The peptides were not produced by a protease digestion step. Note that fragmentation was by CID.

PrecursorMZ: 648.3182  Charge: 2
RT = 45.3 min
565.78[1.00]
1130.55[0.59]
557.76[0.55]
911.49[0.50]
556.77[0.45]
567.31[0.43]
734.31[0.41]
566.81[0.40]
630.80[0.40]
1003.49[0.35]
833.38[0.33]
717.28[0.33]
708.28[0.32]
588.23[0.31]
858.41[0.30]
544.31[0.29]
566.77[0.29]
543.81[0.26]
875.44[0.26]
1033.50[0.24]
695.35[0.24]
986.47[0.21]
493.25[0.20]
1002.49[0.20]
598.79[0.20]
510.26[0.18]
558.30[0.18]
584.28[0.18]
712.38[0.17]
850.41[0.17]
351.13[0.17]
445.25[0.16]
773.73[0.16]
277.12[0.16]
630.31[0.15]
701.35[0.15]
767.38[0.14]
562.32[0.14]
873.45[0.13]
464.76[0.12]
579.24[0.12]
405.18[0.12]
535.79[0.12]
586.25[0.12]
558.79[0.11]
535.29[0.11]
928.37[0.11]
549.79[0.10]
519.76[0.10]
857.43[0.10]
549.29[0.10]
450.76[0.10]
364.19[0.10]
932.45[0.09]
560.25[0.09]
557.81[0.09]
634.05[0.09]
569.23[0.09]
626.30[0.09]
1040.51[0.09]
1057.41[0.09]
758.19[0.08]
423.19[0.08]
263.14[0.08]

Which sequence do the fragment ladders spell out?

Given a precursor m/z of 648.3182 and a charge of 2+, the neutral mass equals 1294.622 Da.

Series: y; read from: C-terminus; start: water plus a proton (19.018):
y ion 423.19: +404.17 = a gap that this step does not resolve
y ion 560.25: +137.06 = H
y ion 734.31: +174.06 = a gap (could be A + C, or S + S, in either order)
y ion 833.38: +99.07 = V
y ion 932.45: +99.07 = V
y ion 1033.50: +101.05 = T
End of the y ladder to MH+: 262.13 = a gap (could be V + Y, in either order)

b ladder from the N-terminus, baseline proton = 1.007:
b2 263.14: +262.13 = a gap (could be V + Y, in either order)
b3 364.19: +101.05 = T
b5 562.32: +198.13 = a gap consistent with V + V
b ion 873.45: +311.13 = a gap that this step does not resolve
b ion 1002.49: +129.04 = E
b ion 1130.55: +128.06 = Q
Beyond the last b ion, up to the whole peptide (MH+, less water): 147.07 = F

Partial sequence: <262.13>TVV<174.06>HEQF.

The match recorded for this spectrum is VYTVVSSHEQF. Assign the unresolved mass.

VY accounts for the 262.13 gap (calc. 262.132).
SS accounts for the 174.06 gap (calc. 174.064).
Calculated mass 1294.619 Da; observed 1294.622 Da.

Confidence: 99%
Fragment ions:
- b10^2, 565.78
- b10, 1130.55
- b10-18^2, 556.77
- y6, 734.31
- y7, 833.38
- b5-18, 544.31
- y9, 1033.50
- b9, 1002.49
- b4-18, 445.25
- y2-17, 277.12
- b5, 562.32
- b8, 873.45
- y3-18, 405.18
- b3, 364.19
- y8, 932.45
- y4, 560.25
- y3, 423.19
- b2, 263.14
Looks chimeric with: QEARNIYQEF/2 at m/z 649.31, with y4 586.25, b6 712.38, b7 875.44, b8 1003.49, y8 1040.51